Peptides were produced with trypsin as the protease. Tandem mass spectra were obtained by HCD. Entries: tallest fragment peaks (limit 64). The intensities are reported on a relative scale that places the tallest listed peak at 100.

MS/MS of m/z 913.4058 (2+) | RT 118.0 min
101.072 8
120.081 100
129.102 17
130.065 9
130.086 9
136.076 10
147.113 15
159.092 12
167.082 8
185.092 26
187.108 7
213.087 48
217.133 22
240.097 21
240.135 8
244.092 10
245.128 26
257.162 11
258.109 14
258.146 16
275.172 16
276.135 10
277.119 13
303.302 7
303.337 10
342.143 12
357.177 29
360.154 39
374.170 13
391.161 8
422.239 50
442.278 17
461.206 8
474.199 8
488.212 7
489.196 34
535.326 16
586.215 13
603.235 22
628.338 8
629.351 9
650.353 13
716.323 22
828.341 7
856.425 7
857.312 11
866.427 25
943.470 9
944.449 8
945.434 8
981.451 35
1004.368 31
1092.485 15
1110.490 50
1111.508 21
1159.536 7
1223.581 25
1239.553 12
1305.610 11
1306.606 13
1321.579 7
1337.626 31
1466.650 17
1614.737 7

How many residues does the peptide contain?
Length: 15 residues.

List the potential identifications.
DPFENLEDTDDIFQK [0.99]

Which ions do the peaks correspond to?
immonium Q 101.072, immonium F 120.081, y1-H2O 129.102, y1-NH3 130.086, y1 147.113, a2 185.092, b2 213.087, internal-PF-CO 217.133, internal-EN 244.092, internal-PF 245.128, y2-H2O 257.162, y2-NH3 258.146, y2 275.172, internal-FQ 276.135, internal-FE 277.119, b3-H2O 342.143, internal-ENL 357.177, b3 360.154, internal-PFE 374.170, internal-FEN 391.161, y3 422.239, a4 461.206, internal-PFEN 488.212, b4 489.196, y4 535.326, b5-NH3 586.215, b5 603.235, y5 650.353, b6 716.323, b7-NH3 828.341, y7 866.427, y8 981.451, y9-H2O 1092.485, y9 1110.490, y10 1223.581, y11 1337.626, y12 1466.650